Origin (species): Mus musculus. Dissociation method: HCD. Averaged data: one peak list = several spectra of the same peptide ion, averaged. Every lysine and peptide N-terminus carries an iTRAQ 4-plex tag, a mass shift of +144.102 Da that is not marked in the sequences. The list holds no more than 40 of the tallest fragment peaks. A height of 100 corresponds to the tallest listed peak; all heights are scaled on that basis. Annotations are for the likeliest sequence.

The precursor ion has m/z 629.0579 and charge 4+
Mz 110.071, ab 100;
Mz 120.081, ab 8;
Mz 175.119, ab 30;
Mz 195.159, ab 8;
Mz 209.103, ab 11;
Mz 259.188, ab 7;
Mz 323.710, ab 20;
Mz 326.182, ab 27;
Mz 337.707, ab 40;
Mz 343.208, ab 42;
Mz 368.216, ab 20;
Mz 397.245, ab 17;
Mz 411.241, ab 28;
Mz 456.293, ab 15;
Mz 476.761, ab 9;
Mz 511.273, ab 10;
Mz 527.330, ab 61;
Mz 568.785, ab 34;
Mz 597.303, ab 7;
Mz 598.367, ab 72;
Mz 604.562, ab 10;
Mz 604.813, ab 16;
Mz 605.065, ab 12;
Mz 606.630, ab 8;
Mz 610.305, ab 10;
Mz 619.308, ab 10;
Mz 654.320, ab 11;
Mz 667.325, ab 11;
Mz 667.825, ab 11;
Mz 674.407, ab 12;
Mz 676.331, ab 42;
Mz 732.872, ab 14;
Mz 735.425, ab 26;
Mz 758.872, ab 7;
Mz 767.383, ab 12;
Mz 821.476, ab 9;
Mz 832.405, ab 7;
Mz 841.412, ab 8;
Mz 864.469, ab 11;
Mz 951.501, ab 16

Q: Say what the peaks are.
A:
| m/z | ion |
|---|---|
| 175.12 | y1 |
| 343.21 | y3 |
| 456.29 | y4 |
| 527.33 | y5 |
| 598.37 | y6 |
| 735.43 | y7 |
| 368.22 | y7^2 |
| 864.47 | y8 |
| 951.50 | y9 |
| 674.41 | b3 |
| 337.71 | b3^2 |
| 821.48 | b4 |
| 411.24 | b4^2 |
| 476.76 | b5^2 |
| 326.18 | y3-17 |
| 511.27 | b6-98^2 |
| 568.79 | b7-98^2 |
| 619.31 | b8-98^2 |
| 676.33 | b9-98^2 |
| 732.87 | b10-98^2 |
| 604.56 | precursor-98^4 |
| 209.10 | int. HA |
| 110.07 | imm(H) |
| 120.08 | imm(F) |
| 604.81 | precursor-98^4 13C |
| 605.07 | precursor-98^4 13C2 |

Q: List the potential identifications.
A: {"KQEFMS[Phospho]DTNLSEHAAIPAR": "fairly confident, 95%"}

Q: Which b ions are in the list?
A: b3, b4 and b5.

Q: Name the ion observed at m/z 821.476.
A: The peak at m/z 821.476 is b4: the first 4 residues (KQEF), charge 1+.

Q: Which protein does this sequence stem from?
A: Dedicator of cytokinesis protein 2 (Dock2, Q8C3J5), residues 1724 to 1742.